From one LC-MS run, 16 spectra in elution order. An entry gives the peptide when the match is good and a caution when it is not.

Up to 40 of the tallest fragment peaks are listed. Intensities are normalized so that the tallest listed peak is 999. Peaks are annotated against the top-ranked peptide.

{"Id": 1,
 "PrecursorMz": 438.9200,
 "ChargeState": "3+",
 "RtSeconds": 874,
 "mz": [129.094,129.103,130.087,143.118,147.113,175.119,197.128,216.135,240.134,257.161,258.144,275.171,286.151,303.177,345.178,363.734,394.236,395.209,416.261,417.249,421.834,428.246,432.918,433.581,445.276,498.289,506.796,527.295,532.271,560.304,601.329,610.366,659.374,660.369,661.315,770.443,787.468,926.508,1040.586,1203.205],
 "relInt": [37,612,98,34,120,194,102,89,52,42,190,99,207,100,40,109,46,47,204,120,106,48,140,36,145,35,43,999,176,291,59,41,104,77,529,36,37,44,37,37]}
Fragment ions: b4 527.295; y1-H2O 129.103; y5 560.304; y2-NH3 258.144; y4 445.276; p-NH3 3+ 432.918; y1 147.113; y6 659.374; y2 275.171; y1-NH3 130.087; y4-NH3 428.246; y7 2+ 394.236; b8 926.508; y2-H2O 257.161; y7 787.468; y7-NH3 770.443
Rank 1: ELQRKVDGIQK selected as M+1
Certainty: 70%
Not ruled out: ELQ[Deamidated]RKVDGIQK [20%]

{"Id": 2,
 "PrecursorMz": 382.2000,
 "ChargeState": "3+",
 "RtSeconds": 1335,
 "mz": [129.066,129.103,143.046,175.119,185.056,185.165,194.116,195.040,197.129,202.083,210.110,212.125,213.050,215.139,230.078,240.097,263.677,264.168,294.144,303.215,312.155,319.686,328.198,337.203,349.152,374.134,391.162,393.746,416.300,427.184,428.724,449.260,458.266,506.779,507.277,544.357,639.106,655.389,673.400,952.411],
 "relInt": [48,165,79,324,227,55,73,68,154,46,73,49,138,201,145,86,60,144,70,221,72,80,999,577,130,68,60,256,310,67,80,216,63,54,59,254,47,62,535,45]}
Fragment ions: y5-H2O 2+ 328.198; y5 2+ 337.203; y5 673.400; y1 175.119; y3 416.300; y6 2+ 393.746; y4 544.357; y2 303.215; y7-H2O 2+ 449.260; b2 230.078; y4-NH3 2+ 264.168; b2-NH3 213.050; y7 2+ 458.266; y5-H2O 655.389; y8-NH3 2+ isotope 507.277; y8-NH3 2+ 506.779; a2 202.083
Rank 1: DNEIEQLKR
Certainty: 90%
Not ruled out: -

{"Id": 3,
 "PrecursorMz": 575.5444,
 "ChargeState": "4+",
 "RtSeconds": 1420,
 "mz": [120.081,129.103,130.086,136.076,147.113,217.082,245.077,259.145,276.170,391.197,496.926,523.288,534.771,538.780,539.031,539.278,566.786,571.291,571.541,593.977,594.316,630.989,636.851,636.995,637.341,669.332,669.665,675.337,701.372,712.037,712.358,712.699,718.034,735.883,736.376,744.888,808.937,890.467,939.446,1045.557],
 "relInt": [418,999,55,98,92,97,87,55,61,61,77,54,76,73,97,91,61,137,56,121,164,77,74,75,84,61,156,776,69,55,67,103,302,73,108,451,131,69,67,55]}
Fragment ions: y1-H2O 129.103; b16 3+ 675.337; y12 2+ 744.888; immonium F 120.081; y17 3+ 718.034; b14 3+ 594.316; p-NH3 4+ 571.291; y13 2+ 808.937; y14 3+ 593.977; y12-NH3 2+ 736.376; immonium Y 136.076; y17 4+ isotope 539.031; int. SE 217.082; y1 147.113; y17 4+ 2nd isotope 539.278; int. DE 245.077; y12 3+ 496.926; y15 3+ 636.995; y10 2+ 636.851; y12-H2O 2+ 735.883; y17 4+ 538.780; y14 2+ 890.467; y11 2+ 701.372; b3 391.197; b2 276.170; p-NH3 4+ isotope 571.541; y8 1045.557; y1-NH3 130.086; b2-NH3 259.145; y8 2+ 523.288
Rank 1: FKDEYKSENIKLREENEK
Certainty: 99%
Not ruled out: -

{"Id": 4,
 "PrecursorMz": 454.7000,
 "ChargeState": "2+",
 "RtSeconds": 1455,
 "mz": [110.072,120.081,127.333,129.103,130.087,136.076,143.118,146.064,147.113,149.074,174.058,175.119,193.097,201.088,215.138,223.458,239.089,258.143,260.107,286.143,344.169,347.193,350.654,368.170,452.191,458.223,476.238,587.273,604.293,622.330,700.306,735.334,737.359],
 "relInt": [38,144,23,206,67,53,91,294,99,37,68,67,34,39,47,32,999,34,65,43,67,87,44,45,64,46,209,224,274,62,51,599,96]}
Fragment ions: y6 735.334; a1 146.064; y5 604.293; y5-NH3 587.273; y4 476.238; y1-H2O 129.103; y1 147.113; y3 347.193; b1 174.058; y1-NH3 130.087; int. MQ 260.107; y4-H2O 458.223; y6 2+ 368.170; int. EA 201.088; y2-H2O 258.143
Rank 1: [Acetyl]-MMQEAEK
Certainty: 90%
Not ruled out: -

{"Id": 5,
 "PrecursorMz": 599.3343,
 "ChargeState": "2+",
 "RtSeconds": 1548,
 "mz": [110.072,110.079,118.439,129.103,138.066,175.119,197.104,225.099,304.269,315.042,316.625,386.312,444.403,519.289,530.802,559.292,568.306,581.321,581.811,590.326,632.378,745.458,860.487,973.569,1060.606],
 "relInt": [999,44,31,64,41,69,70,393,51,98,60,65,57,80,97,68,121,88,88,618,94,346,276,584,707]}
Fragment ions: immonium H 110.072; y9 1060.606; p-H2O 2+ 590.326; y8 973.569; b2 225.099; y6 745.458; y7 860.487; y9 2+ 530.802; y5 632.378; y4 519.289; a2 197.104; y1 175.119
Rank 1: HSLDLLSKER
Certainty: 99%
Not ruled out: -

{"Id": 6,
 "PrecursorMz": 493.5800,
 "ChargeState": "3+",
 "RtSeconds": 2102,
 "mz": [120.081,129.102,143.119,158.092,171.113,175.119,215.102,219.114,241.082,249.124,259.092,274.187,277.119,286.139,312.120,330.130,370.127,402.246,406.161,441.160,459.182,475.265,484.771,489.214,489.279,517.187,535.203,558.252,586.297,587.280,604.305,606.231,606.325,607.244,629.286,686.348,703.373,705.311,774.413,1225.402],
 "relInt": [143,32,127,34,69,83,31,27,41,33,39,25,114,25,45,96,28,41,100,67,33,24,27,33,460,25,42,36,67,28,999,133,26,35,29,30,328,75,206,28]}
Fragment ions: y5 604.305; y4 489.279; y6 703.373; y7 774.413; immonium F 120.081; int. AV-CO 143.119; b2 277.119; b3 406.161; int. Q[Deamidated]EA 330.130; y1 175.119; b6 705.311; int. AV 171.113; y5-H2O 586.297; int. Q[Deamidated]EA-H2O 312.120; b4 535.203; y3 402.246; int. EQ[Deamidated]-H2O 241.082; int. EQ[Deamidated] 259.092; y1-NH3 158.092; a2 249.124; int. VD 215.102; y6-NH3 686.348; y5-NH3 587.280; int. AVD 286.139
Rank 1: FEQ[Deamidated]EAVAVDSNLR
Certainty: 90%
Not ruled out: -

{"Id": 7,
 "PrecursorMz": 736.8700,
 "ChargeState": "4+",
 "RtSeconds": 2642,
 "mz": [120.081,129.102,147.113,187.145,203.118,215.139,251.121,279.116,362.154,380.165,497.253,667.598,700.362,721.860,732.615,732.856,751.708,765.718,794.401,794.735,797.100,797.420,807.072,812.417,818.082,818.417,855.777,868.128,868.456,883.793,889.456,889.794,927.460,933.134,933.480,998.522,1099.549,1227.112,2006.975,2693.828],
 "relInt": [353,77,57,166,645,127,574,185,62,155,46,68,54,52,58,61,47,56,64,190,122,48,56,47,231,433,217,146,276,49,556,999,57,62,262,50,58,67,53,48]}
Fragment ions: y22 3+ isotope 889.794; a2 251.121; y22 3+ 889.456; y20 3+ isotope 818.417; immonium F 120.081; y20 3+ 818.082; y21 3+ 855.777; b2 279.116; b3 380.165; y1-H2O 129.102; y19 3+ 794.401; y23 3+ 933.134; b3-H2O 362.154; p-NH3 4+ 732.615; y1 147.113; y8-NH3 2+ 497.253
Rank 1: FMTLAANHELM[Oxidation]LRFKDEYKSENIK
Certainty: 90%
Not ruled out: -

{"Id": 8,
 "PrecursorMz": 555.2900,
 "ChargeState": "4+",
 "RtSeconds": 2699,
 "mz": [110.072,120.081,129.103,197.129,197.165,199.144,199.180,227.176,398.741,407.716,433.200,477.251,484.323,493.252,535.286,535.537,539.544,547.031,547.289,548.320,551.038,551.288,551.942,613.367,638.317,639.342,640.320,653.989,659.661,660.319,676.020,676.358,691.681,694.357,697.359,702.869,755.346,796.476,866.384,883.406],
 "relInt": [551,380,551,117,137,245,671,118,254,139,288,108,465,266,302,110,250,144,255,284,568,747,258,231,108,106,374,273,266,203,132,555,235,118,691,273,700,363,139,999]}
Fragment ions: p-NH3 4+ isotope 551.288; y17 3+ 697.359; p-NH3 4+ 551.038; immonium H 110.072; y4-CH4SO 484.323; immonium F 120.081; y4 548.320; b12 2+ 702.869; y16 3+ 659.661; y5-CH4SO 613.367; y6 2+ 407.716; b12-NH3 2+ 694.357; b5-NH3 639.342
Rank 1: KLEERFMTLAANHELM[Oxidation]LR
Certainty: 60%
Not ruled out: -

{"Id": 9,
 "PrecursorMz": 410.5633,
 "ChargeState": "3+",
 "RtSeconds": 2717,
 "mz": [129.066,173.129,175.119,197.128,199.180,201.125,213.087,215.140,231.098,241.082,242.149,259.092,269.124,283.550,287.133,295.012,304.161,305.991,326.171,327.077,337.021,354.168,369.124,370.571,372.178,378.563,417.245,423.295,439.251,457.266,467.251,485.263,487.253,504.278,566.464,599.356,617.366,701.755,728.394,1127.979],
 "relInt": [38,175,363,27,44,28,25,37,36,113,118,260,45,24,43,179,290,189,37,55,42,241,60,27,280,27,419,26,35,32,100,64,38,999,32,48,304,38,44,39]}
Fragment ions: y4 504.278; y3 417.245; y1 175.119; y5 617.366; y2 304.161; b3 372.178; b2 259.092; b3-H2O 354.168; int. LS-CO 173.129; int. LQ 242.149; b2-H2O 241.082; b4-H2O 467.251; b4 485.263; y5-H2O 599.356; y6-NH3 728.394; y2-NH3 287.133; y4-NH3 487.253; a2 231.098; a4 457.266; int. LS 201.125
Rank 1: EELLQLSIER
Certainty: 99%
Not ruled out: -

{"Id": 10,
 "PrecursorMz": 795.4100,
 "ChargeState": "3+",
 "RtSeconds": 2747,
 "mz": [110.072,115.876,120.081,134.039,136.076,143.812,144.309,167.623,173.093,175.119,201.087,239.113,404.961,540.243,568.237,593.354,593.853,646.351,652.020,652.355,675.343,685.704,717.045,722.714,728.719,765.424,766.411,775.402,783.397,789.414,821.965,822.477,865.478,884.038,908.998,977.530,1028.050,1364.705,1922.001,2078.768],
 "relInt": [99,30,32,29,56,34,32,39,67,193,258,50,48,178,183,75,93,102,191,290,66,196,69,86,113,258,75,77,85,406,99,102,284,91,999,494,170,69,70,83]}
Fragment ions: y16 2+ 908.998; y17 2+ 977.530; p-H2O 3+ 789.414; y15 2+ 865.478; b2 201.087; y13 2+ 765.424; y18 3+ 685.704; y1 175.119; b5 568.237; a5 540.243; y18 2+ 1028.050; y19 3+ 728.719; immonium H 110.072; y14 2+ 821.965; y10 2+ isotope 593.853; y10 2+ 593.354; a2 173.093; int. TH 239.113
Rank 1: AEETHSSLSQELQARLQTVTR
Certainty: 90%
Not ruled out: -

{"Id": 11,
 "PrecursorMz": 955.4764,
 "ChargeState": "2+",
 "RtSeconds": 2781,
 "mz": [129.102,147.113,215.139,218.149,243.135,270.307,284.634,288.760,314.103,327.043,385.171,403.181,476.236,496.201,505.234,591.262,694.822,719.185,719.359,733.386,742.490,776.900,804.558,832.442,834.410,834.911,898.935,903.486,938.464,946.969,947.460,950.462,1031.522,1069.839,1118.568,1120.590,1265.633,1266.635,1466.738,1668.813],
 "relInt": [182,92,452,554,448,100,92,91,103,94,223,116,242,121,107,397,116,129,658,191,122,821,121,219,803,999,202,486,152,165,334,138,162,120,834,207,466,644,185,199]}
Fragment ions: y15 2+ isotope 834.911; y10 1118.568; y14 2+ 776.900; y15 2+ 834.410; y6 719.359; y11 isotope 1266.635; y2 218.149; y8 903.486; y11 1265.633; a2 215.139; b2 243.135; y5 591.262; y4 476.236; y7 832.442; y16 2+ 898.935; y13 2+ 733.386; y1-H2O 129.102; p-NH3 2+ 946.969; int. N[Deamidated]SSL 403.181; y1 147.113
Rank 1: LEN[Deamidated]SSLFSQALKDEEAK
Certainty: 99%
Not ruled out: -

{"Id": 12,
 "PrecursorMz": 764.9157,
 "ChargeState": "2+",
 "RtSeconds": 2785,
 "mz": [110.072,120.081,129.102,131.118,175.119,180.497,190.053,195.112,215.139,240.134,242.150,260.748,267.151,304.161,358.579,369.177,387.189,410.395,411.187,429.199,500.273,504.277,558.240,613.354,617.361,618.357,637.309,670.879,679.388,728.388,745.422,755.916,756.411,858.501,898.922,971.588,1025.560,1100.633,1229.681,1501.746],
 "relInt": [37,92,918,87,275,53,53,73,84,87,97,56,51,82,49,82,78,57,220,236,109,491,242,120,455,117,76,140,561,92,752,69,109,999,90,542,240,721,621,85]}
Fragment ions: y7 858.501; y6 745.422; y9 1100.633; y10 1229.681; y11 2+ 679.388; y8 971.588; y4 504.277; y5 617.361; y1 175.119; b4 558.240; b8 1025.560; b3 429.199; b3-H2O 411.187; y11-NH3 2+ 670.879; p-H2O 2+ isotope 756.411; int. KEEL 500.273; int. LQ 242.150; y6-NH3 728.388; y2 304.161; int. KEE-H2O 369.177; int. KEE 387.189; p-H2O 2+ 755.916
Rank 1: [Acetyl]-EKEELLQLSIER
Certainty: 99%
Not ruled out: -

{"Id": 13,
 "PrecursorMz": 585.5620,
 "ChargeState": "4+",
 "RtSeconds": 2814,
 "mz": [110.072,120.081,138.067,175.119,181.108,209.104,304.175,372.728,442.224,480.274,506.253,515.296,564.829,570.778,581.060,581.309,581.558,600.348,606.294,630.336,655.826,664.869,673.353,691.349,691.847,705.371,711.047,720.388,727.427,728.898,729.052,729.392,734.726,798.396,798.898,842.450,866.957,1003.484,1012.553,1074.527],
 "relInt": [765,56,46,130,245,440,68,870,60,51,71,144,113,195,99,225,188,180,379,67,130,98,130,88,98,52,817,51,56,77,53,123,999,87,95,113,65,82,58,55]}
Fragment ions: y19 3+ 734.726; y6 2+ 372.728; y18 3+ 711.047; immonium H 110.072; b2 209.104; b10 2+ 606.294; a2 181.108; p-NH3 4+ 581.309; b9 2+ 570.778; p-NH3 4+ isotope 581.558; y11 2+ 600.348; y9 2+ 515.296; b11 2+ 655.826; y1 175.119; y17 3+ 673.353; y10 2+ 564.829; y7-NH3 842.450; p-H2O 4+ 581.060; b12 2+ isotope 691.847; y12 2+ 664.869; b14 2+ isotope 798.898; b12 2+ 691.349; b14 2+ 798.396; y13 2+ 728.898; b8 2+ 506.253; b3-H2O 304.175; y16 3+ 630.336; y15 2+ 866.957; b7 2+ 442.224; y9-NH3 1012.553; y6-NH3 727.427; immonium F 120.081; y13-NH3 2+ 720.388
Rank 1: HALERFEQEAVAVDSNLRVR
Certainty: 99%
Not ruled out: -

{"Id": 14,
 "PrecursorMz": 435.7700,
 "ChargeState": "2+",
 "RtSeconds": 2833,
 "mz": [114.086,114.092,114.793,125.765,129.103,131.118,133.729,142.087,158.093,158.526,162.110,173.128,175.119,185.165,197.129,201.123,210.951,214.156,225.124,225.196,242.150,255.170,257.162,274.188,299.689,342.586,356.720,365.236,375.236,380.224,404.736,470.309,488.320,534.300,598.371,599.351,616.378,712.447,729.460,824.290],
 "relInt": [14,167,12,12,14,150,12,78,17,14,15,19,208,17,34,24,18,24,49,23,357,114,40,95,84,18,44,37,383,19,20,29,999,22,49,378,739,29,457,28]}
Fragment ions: y4 488.320; y5 616.378; y6 729.460; y3 375.236; y5-NH3 599.351; int. LQ 242.150; y1 175.119; a1 114.092; b2 255.170; y2 274.188; y5-H2O 2+ 299.689; b1 142.087; y5-H2O 598.371; y6-NH3 2+ 356.720; y2-NH3 257.162; y6 2+ 365.236; y4-H2O 470.309; int. LQ-CO 214.156; int. TV 201.123; int. TV-CO 173.128; y1-NH3 158.093
Rank 1: [Acetyl]-VLQLTVR
Certainty: 90%
Not ruled out: -

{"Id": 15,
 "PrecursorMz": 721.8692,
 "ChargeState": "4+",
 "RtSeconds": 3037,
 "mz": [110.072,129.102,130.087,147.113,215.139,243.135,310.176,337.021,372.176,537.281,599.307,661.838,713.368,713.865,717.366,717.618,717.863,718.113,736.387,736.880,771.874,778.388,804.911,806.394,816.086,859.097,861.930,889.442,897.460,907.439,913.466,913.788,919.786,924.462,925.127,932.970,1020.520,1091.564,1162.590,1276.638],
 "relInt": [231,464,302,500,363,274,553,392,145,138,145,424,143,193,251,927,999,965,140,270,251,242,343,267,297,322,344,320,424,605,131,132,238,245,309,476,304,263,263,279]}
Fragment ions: p-NH3 4+ isotope 717.863; p-NH3 4+ 2nd isotope 718.113; p-NH3 4+ 717.618; b7 907.439; y2 310.176; y1 147.113; y15 2+ 932.970; y1-H2O 129.102; y14 2+ 897.460; a2 215.139; y13 2+ 861.930; y12 2+ 804.911; b21 3+ 859.097; b8 1020.520; y1-NH3 130.087; b20 3+ 816.086; b11 1276.638; b2 243.135; b6 806.394; b9 1091.564; b10 1162.590; p-H2O 4+ 717.366; b13 2+ 771.874; y22 3+ 924.462; immonium H 110.072; b3 372.176; y11 2+ 736.387; b9-H2O 2+ 537.281; b22 3+ 913.466
Rank 1: LEERFMTLAANHELMLRFKDEYK
Certainty: 99%
Not ruled out: -

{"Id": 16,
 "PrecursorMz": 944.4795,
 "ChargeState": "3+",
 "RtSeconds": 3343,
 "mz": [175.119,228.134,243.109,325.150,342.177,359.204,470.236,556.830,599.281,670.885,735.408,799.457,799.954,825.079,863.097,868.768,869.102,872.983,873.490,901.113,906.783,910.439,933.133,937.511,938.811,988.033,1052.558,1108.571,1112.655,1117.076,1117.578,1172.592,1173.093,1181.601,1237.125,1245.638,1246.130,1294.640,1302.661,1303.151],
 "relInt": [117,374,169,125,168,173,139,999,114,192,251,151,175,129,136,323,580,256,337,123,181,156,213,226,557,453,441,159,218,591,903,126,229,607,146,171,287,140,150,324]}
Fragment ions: y10 2+ 556.830; y19 2+ isotope 1117.578; y20 2+ 1181.601; y19 2+ 1117.076; y22 3+ isotope 869.102; y17 2+ 988.033; y18 2+ 1052.558; b2 228.134; y15 2+ isotope 873.490; y22 3+ 868.768; y21 2+ isotope 1246.130; y15 2+ 872.983; y13 2+ 735.408; y20-NH3 2+ 1173.093; y16 2+ 937.511; y10 1112.655; y12 2+ 670.885; y23 3+ 906.783; y14 2+ isotope 799.954; y21 2+ 1245.638; int. NQ 243.109; b3 342.177; y19-NH3 2+ 1108.571; y14 2+ 799.457; y22 2+ 1302.661; y21-NH3 2+ 1237.125; b4 470.236; y20-H2O 2+ 1172.592; b3-NH3 325.150; y1 175.119; b5 599.281
Rank 1: LNNQEEETEFKELDGLREALANLR
Certainty: 99%
Not ruled out: -

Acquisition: This one is from Homo sapiens. enzyme=trypsin. Tandem mass spectra were obtained by HCD.